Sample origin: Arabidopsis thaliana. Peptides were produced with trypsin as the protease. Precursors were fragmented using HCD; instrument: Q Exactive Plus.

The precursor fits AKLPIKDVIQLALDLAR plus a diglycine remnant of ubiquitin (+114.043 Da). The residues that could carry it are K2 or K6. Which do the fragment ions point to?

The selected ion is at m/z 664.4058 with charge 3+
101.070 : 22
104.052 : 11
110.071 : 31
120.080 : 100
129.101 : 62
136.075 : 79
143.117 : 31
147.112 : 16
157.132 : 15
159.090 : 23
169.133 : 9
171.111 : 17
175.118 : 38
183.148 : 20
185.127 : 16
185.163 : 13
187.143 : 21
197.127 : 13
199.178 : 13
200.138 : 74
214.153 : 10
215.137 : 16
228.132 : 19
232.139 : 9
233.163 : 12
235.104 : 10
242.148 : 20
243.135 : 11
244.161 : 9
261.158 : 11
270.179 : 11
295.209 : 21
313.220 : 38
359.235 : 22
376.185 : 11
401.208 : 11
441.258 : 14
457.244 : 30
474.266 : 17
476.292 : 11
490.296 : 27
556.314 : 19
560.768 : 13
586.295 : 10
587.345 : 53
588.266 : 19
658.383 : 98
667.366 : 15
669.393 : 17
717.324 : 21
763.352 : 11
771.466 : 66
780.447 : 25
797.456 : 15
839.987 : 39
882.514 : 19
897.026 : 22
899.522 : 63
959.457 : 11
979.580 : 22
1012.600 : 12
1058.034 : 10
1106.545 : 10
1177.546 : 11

The residue carrying it is K6: AKLPIK[GG]DVIQLALDLAR. K6 accounts for b2 at 200.138, b3 at 313.220 and y14++ at 839.987, which K2 cannot do.

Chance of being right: 99%
Fragment annotation:
658.383 y6
200.138 b2
771.466 y7
899.522 y8
587.345 y5
839.987 y14++
313.220 b3
175.118 y1
490.296 b8++
101.070 Imm-Q
359.235 y3
979.580 b8
295.209 b3-H2O
242.148 int(IQ)
474.266 y4
185.127 int(LA)
667.366 int(PIK[GG]DV)
157.132 int(LA-CO)
441.258 y8-H2O++
197.127 b4-NH3++
1012.600 y9
214.153 int(IQ-CO)